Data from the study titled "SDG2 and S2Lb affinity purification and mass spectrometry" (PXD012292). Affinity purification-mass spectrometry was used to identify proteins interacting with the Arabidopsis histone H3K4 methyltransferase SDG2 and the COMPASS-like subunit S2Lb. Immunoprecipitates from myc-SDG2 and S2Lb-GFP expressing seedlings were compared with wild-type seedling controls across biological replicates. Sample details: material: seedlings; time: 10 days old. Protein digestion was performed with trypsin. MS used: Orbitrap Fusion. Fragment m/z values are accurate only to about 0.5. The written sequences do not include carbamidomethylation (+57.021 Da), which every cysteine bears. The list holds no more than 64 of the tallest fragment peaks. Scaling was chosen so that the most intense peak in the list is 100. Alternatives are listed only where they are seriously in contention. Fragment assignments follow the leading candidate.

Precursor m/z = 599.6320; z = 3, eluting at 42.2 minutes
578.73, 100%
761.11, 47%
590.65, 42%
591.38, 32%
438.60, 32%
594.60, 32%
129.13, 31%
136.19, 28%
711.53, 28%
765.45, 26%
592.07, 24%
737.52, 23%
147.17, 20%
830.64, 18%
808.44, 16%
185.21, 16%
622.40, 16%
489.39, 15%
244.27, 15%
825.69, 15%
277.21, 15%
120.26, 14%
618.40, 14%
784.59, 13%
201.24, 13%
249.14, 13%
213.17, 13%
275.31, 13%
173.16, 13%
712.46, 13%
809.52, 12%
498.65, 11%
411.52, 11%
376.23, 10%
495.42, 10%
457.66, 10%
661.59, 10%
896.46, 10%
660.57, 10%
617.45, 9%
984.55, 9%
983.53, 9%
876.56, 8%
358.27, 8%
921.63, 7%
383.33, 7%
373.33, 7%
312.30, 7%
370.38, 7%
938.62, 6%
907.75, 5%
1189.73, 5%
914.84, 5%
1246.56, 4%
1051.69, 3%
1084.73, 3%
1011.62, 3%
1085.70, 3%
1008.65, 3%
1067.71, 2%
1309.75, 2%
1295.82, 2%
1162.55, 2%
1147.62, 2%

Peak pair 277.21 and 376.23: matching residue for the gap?
The gap comes to 99.02. The residue that fits is valine (V), residue mass 99.07.

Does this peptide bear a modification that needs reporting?
Yes. Reportable: oxidation on M1.

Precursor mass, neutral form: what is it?
The calculation (m/z − 1.00728) × 3 returns 1795.874 Da.

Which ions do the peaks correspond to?
a1 (120.26); y1-H2O (129.13); Imm-Y (136.19); y1 (147.17); a2 (249.14); y2 (275.31); b2 (277.21); b3-H2O (358.27); b3 (376.23); b7²⁺ or y3 (438.60); b8²⁺ (495.42); y5 (622.40); y12²⁺ (711.53); y6 (737.52); y13²⁺ (761.11); y7 (808.44); y14²⁺ (825.69); b7 (876.56); y8 (921.63); b11 (1246.56)

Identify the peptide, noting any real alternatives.
1) M(ox)EVTRDQLADALYQK (confidence 99%)